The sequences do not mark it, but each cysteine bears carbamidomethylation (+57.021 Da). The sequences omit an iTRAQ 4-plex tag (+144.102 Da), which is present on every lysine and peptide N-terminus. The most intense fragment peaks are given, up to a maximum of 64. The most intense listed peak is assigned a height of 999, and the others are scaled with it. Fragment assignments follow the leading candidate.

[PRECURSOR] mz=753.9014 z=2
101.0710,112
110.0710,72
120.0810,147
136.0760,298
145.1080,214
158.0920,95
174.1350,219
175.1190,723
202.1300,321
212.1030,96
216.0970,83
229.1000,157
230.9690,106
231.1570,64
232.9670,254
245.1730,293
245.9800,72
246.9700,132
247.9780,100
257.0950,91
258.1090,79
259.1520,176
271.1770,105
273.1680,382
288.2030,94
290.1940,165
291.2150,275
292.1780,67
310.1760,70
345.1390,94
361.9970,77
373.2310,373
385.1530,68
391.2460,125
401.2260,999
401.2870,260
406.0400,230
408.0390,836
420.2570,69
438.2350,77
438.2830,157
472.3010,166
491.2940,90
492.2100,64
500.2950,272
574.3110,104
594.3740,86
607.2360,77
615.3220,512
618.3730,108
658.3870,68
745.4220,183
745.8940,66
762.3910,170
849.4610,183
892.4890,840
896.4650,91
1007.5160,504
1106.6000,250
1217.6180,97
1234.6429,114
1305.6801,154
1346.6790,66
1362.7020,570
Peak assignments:
| m/z | ion |
|---|---|
| 175.1190 | y1 +R |
| 288.2030 | y2 +I |
| 401.2870 | y3 +L |
| 658.3870 | y5 +QE |
| 745.4220 | y6 +S |
| 892.4890 | y7 +F |
| 1007.5160 | y8 +D |
| 1234.6429 | y10 +QV |
| 1305.6801 | y11 +A |
| 202.1300 | b1 +G |
| 273.1680 | b2 +A |
| 401.2260 | b3 +Q |
| 500.2950 | b4 +V |
| 615.3220 | b5 +D |
| 762.3910 | b6 +F |
| 158.0920 | y1-NH3 |
| 271.1770 | y2-NH3 |
| 438.2350 | y7-NH3 2+ |
| 1217.6180 | y10-NH3 |
| 174.1350 | a1 |
| 245.1730 | a2 |
| 373.2310 | a3 |
| 472.3010 | a4 |
| 216.0970 | int(SQ) |
| 258.1090 | int(QE) |
| 345.1390 | int(SQE) |
| 492.2100 | int(FSQE) |
| 101.0710 | Q immonium |
| 120.0810 | F immonium |
| 145.1080 | intact tag |
Candidates:
#1 GAQVDFSQELIR (confident, 99%)
Mods: only the fixed ones; Chemical formula: C63[13C]3H107N18[15N]O21; Calculated monoisotopic mass: 1505.7960 Da; Precursor error: -5.1 ppm; Intensity explained: 59%; Bonds covered: 10 of 11; Protein: Iron-sulfur cluster assembly 2 homolog, mitochondrial (Isca2, Q9DCB8)

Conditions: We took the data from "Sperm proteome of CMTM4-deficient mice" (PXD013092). The sample under study is from Mus musculus. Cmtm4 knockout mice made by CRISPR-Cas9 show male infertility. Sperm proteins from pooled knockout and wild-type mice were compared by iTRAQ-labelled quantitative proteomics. The digestion used trypsin. Instrument: Q Exactive.